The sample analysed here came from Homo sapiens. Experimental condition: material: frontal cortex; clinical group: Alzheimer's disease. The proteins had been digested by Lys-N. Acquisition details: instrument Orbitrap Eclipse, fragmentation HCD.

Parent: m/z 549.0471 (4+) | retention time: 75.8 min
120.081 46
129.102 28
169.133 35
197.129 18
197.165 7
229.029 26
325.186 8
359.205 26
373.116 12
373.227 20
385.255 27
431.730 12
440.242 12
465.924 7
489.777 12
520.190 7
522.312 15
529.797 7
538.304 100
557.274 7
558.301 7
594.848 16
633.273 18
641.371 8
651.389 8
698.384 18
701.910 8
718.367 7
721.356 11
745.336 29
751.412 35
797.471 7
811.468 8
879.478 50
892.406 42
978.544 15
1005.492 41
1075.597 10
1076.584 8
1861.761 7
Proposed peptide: KMIPC[Carbamidomethyl]DFLIPVQTQHPIR
Probability correct: 0.99
Other contenders: -
Mods: carbamidomethylation on C5 | Molecular formula: C99H161N27O25S2 | Calculated monoisotopic mass: 2192.1598 Da | Precursor mass error: -0.2 ppm | Matched intensity: 78% | Source protein: Glucose-6-phosphate isomerase (GPI, P06744) | Location: 400-417 | Observed mass: 2192.159 Da | Order not shown by the fragments: K1-I3, P4-D6, T13-Q14, P16-R18
Fragment annotation:
120.081 imm F
169.133 int PV-28
197.129 int PV
325.186 int PVQ
359.205 y9^3
373.116 int PC[Carbamidomethyl]D
373.227 b3
385.255 y3
431.730 y7-17^2
440.242 y7^2
489.777 y8^2
522.312 y4
529.797 y9-17^2
538.304 y9^2
594.848 y10^2
633.273 int PC[Carbamidomethyl]DFL
651.389 y11^2
745.336 b6
751.412 y6
879.478 y7
892.406 b7
978.544 y8
1005.492 b8
1075.597 y9